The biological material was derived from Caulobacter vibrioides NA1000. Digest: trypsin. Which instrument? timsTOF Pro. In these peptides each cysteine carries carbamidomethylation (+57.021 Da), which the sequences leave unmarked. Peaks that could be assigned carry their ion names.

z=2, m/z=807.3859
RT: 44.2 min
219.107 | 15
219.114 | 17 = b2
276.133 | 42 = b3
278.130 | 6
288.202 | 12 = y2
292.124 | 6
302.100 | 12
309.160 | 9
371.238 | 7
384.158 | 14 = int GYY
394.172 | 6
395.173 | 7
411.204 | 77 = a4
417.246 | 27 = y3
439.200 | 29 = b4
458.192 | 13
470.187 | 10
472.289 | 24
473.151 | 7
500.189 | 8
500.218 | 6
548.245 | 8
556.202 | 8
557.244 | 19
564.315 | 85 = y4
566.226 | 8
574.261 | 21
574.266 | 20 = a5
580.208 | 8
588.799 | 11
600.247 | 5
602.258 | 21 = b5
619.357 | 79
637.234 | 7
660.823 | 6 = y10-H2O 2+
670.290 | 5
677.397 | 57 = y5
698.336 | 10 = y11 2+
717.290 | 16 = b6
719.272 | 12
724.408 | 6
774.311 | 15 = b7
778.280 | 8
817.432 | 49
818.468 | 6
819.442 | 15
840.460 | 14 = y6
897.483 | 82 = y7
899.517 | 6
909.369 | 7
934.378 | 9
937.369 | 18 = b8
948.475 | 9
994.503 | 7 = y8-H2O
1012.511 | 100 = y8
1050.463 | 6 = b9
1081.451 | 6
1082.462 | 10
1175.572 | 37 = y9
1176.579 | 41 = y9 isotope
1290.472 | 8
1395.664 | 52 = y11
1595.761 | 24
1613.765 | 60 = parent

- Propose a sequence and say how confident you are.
  #1 AFGYYDGYLFEIR [confident]

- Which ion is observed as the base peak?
  m/z: 1012.511 | Ion: y8 | Description: the last 8 residues (DGYLFEIR), charge 1+